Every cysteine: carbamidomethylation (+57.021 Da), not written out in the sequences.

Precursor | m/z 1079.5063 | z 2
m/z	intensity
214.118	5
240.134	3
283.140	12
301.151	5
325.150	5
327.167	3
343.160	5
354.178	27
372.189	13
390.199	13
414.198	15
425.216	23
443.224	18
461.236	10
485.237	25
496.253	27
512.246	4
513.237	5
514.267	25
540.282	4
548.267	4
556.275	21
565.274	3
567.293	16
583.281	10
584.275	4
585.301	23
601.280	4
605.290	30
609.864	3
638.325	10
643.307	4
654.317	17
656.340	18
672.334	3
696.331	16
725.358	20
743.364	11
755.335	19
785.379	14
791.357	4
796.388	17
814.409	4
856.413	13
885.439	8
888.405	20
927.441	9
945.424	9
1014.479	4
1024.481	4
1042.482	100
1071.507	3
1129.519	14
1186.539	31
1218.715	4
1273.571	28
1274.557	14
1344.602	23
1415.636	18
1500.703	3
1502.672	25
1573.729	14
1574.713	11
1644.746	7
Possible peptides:
1. AAAASAAAASAASGSPGPGEGSAGGEK (high)
PTMs: none | Molecular formula: C86H140N28O37 | Calculated monoisotopic mass: 2156.9934 Da | Precursor mass error: +2.1 ppm | Protein match: Transcription intermediary factor 1-beta (TRIM28, Q13263) | Protein's organism: Homo sapiens
Identified fragments: 214.118: b3, 301.151: internal-AAAS, 354.178: b5-H2O, 372.189: b5, 390.199: y4, 425.216: b6-H2O, 443.224: b6, 461.236: y5, 496.253: b7-H2O, 514.267: b7, 548.267: y6, 567.293: b8-H2O, 585.301: b8, 605.290: y7, 638.325: b9-H2O, 656.340: b9, 725.358: b10-H2O, 743.364: b10, 791.357: y9, 796.388: b11-H2O, 814.409: b11, 885.439: b12, 888.405: y10, 945.424: y11, 1024.481: y12-H2O, 1042.482: y12, 1129.519: y13, 1186.539: y14, 1273.571: y15, 1344.602: y16, 1415.636: y17, 1502.672: y18, 1573.729: y19, 1644.746: y20

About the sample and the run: Sampled organism(s): Homo sapiens. Method used for fragmentation: HCD.